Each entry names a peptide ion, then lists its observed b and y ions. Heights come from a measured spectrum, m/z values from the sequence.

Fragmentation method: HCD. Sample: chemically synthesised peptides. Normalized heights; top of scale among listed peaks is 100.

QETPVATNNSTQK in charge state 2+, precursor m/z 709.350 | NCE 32
* 147.113  8 y1
* 258.108  52 b2
* 359.156  32 b3
* 530.275  56 y10 2+
* 580.799  23 y11 2+
* 691.337  28 y6
* 792.385  31 y7
* 863.422  61 y8
* 962.490  24 y9
* 1059.543  100 y10
* 1160.591  32 y11

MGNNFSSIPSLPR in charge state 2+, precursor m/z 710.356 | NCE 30
* 175.119  2 y1
* 189.069  3 b2
* 272.172  15 y2
* 303.112  6 b3
* 385.256  2 y3
* 417.155  7 b4
* 472.288  3 y4
* 564.224  8 b5
* 569.341  100 y5
* 651.255  1 b6
* 682.425  12 y6
* 738.288  1 b7
* 769.457  26 y7
* 851.372  2 b8
* 856.489  67 y8
* 1003.557  23 y9
* 1117.600  9 y10
* 1231.643  1 y11
* 1288.664  2 y12

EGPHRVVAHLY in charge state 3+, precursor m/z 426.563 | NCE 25
* 182.081  100 y1
* 187.071  5 b2
* 289.146  2 b5 2+
* 295.165  55 y2
* 301.668  1 y5 2+
* 338.680  2 b6 2+
* 351.203  9 y6 2+
* 388.214  3 b7 2+
* 423.733  11 b8 2+
* 429.253  39 y7 2+
* 432.224  4 y3
* 492.262  82 b9 2+
* 497.783  25 y8 2+
* 503.261  9 y4
* 546.309  29 y9 2+
* 548.804  56 b10 2+
* 574.820  19 y10 2+
* 577.284  1 b5
* 602.330  7 y5
* 676.353  1 b6
* 701.398  4 y6
* 775.421  2 b7
* 846.458  16 b8
* 983.517  2 b9

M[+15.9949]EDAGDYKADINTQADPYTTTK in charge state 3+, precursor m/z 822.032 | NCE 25
* 147.113  3 y1
* 248.160  7 y2
* 277.085  44 b2
* 349.208  12 y3
* 355.690  7 y6 2+
* 392.112  40 b3
* 413.203  2 y7 2+
* 450.256  11 y4
* 463.149  28 b4
* 499.200  2 b9 2+
* 512.751  5 y9 2+
* 520.171  4 b5
* 556.714  14 b10 2+
* 563.275  13 y10 2+
* 613.256  7 b11 2+
* 613.319  3 y5
* 620.296  6 y11 2+
* 635.198  15 b6
* 670.277  18 b12 2+
* 676.838  2 y12 2+
* 710.372  100 y6
* 720.801  25 b13 2+
* 784.830  17 b14 2+
* 798.261  9 b7
* 820.349  13 b15 2+
* 825.399  53 y7
* 833.918  5 y15 2+
* 877.862  15 b16 2+
* 896.436  90 y8
* 915.449  21 y16 2+
* 926.356  3 b8
* 972.963  6 y17 2+
* 997.393  3 b9
* 1001.474  45 y18 2+
* 1024.495  32 y9
* 1036.992  31 y19 2+
* 1058.444  1 b19 2+
* 1094.506  53 y20 2+
* 1112.420  13 b10
* 1125.542  26 y10
* 1159.027  5 y21 2+
* 1225.504  15 b11
* 1239.585  15 y11
* 1339.547  10 b12
* 1352.669  3 y12
* 1440.595  4 b13
* 1467.696  3 y13
* 1538.733  2 y14
* 1754.717  1 b16

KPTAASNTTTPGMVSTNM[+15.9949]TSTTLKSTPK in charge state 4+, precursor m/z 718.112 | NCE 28
* 147.113  9 y1
* 226.155  18 b2
* 244.166  33 y2
* 327.203  4 b3
* 345.213  10 y3
* 386.203  6 b8 2+
* 398.240  3 b4
* 404.216  3 y11 3+
* 432.245  15 y4
* 487.251  4 b10 2+
* 556.309  6 b6
* 560.340  10 y5
* 605.821  5 y11 2+
* 632.985  62 y18 3+
* 662.842  8 y12 2+
* 666.668  8 y19 3+
* 670.352  17 b7
* 713.366  19 y13 2+
* 756.882  45 y14 2+
* 771.400  23 b8
* 773.383  4 b16 2+
* 774.472  7 y7
* 806.417  29 y15 2+
* 848.416  5 y25 3+
* 871.937  30 y16 2+
* 872.447  35 b9
* 875.520  5 y8
* 900.448  28 y17 2+
* 908.446  6 b27 3+
* 948.974  100 y18 2+
* 954.445  7 b19 2+
* 962.552  13 y9
* 973.495  46 b10
* 999.498  17 y19 2+
* 1063.599  13 y10
* 1425.725  4 y13
* 1512.757  9 y14

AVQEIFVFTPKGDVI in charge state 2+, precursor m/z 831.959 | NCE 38
* 132.102  4 y1
* 171.113  29 b2
* 231.170  3 y2
* 299.171  54 b3
* 428.214  59 b4
* 531.314  15 y5
* 541.298  11 b5
* 628.366  100 y6
* 688.366  4 b6
* 729.414  21 y7
* 787.435  1 b7
* 876.483  8 y8
* 975.551  5 y9
* 1122.619  7 y10
* 1235.703  1 y11
* 1364.746  2 y12
* 1432.747  1 b13

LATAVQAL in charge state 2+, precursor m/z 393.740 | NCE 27
* 132.102  100 y1
* 185.128  19 b2
* 203.139  48 y2
* 286.176  12 b3
* 331.198  3 y3
* 357.213  30 b4
* 456.282  34 b5
* 584.340  10 b6
* 655.377  8 b7

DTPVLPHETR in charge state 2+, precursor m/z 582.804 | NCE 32
* 175.119  8 y1
* 217.082  5 b2
* 276.167  8 y2
* 314.135  6 b3
* 320.164  10 y5 2+
* 376.706  8 y6 2+
* 405.209  1 y3
* 413.203  8 b4
* 426.240  1 y7 2+
* 474.767  28 y8 2+
* 525.291  1 y9 2+
* 526.287  1 b5
* 542.268  5 y4
* 639.321  100 y5
* 752.405  31 y6
* 851.473  13 y7
* 948.526  25 y8

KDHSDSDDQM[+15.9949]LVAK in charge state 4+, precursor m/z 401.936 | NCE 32
* 147.113  58 y1
* 159.113  2 y3 2+
* 191.098  3 b3 2+
* 218.150  100 y2
* 234.614  2 b4 2+
* 244.129  4 b2
* 292.127  7 b5 2+
* 317.218  56 y3
* 335.643  7 b6 2+
* 353.202  3 y6 2+
* 381.188  18 b3
* 393.157  34 b7 2+
* 430.302  47 y4
* 450.670  81 b8 2+
* 454.538  2 y12 3+
* 468.220  5 b4
* 468.229  5 y8 2+
* 514.699  21 b9 2+
* 577.338  10 y5
* 583.247  10 b5
* 588.217  4 b10 2+
* 670.279  7 b6
* 694.293  2 b12 2+
* 785.306  14 b7
* 900.333  16 b8
* 1028.392  3 b9

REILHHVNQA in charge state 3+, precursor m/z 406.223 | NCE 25
* 218.114  3 y2
* 286.151  3 b2
* 325.193  3 b5 2+
* 393.722  65 b6 2+
* 399.235  13 b3
* 443.256  31 b7 2+
* 500.278  100 b8 2+
* 512.319  7 b4
* 564.307  27 b9 2+
* 649.378  31 b5
* 786.437  5 b6
* 885.505  2 b7

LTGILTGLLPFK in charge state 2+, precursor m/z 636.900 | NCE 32
* 147.113  27 y1
* 215.139  62 b2
* 272.160  45 b3
* 294.181  10 y2
* 385.245  27 b4
* 391.234  100 y3
* 498.329  14 b5
* 504.318  20 y4
* 674.424  31 y6
* 775.471  56 y7
* 888.555  79 y8
* 1058.661  49 y10
* 1159.708  9 y11